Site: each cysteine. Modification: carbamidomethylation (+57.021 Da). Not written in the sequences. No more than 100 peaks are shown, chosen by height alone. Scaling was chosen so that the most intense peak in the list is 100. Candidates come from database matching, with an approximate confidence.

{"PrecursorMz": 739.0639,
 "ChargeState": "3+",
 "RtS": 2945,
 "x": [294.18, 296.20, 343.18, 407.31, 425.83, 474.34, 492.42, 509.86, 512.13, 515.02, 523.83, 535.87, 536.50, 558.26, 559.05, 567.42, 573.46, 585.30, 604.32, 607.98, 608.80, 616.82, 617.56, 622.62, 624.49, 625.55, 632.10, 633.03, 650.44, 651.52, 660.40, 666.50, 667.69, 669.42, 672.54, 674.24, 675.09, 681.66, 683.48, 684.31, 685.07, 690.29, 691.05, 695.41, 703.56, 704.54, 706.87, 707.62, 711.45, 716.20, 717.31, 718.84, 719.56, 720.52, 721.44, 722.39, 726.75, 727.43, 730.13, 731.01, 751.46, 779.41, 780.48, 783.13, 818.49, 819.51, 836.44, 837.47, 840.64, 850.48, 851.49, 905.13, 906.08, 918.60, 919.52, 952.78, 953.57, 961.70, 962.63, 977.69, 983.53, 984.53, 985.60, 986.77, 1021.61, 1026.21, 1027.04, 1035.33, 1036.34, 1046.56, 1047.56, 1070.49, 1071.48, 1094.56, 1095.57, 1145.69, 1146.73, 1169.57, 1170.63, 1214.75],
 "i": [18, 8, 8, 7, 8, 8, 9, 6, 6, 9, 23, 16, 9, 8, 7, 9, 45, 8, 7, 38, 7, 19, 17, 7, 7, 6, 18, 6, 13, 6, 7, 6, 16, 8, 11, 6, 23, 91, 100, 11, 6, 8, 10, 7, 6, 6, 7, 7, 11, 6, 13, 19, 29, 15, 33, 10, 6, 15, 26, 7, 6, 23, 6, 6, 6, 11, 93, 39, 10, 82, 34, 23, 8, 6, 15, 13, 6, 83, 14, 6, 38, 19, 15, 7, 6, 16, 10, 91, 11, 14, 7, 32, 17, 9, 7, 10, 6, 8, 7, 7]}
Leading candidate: ALTHGASLVPVVSFGENELFK (confidence 99%)
Calculated mass: 2214.1685 Da
Error: +0.6 ppm
Explained intensity: 64%
Bonds covered: 13 of 20
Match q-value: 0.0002
Stretches of unproven order: A1-L8
Annotation: y2+ = 294.18, y3+ = 407.31, y5+ = 650.44, y6+ = 779.41, y7+ = 836.44, y8+ = 983.53, y8++ = 492.42, y9+ = 1070.49, y9++ = 535.87, y10+ = 1169.57, y10++ = 585.30, y12++ = 683.48, b8+ = 751.46, b9+ = 850.48, b9++ = 425.83, b10++ = 474.34, b11+ = 1046.56, b11++ = 523.83, b12+ = 1145.69, b12++ = 573.46, b13++ = 616.82, b15++ = 718.84, b17++ = 840.64, b18++ = 905.13, b19++ = 961.70, b20++ = 1035.33, y7-H2O+ = 818.49, b11-H2O++ = 515.02, b13-H2O++ = 607.98, b14-H2O++ = 681.66, b20-H2O++ = 1026.21, y5+ isotope = 651.52, y7+ isotope = 837.47, b9+ isotope = 851.49, y8+ isotope = 984.53, b11+ isotope = 1047.56, y9+ isotope = 1071.48, b12+ isotope = 1146.73, y10+ isotope = 1170.63

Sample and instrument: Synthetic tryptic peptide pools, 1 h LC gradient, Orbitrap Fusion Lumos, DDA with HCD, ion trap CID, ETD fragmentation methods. Sample conditions: run type: standard; material: synthetic tryptic peptide pool. Fragmented by CID. Fragment masses are of low resolution, good to about 0.5 m/z. Material: synthetic peptides.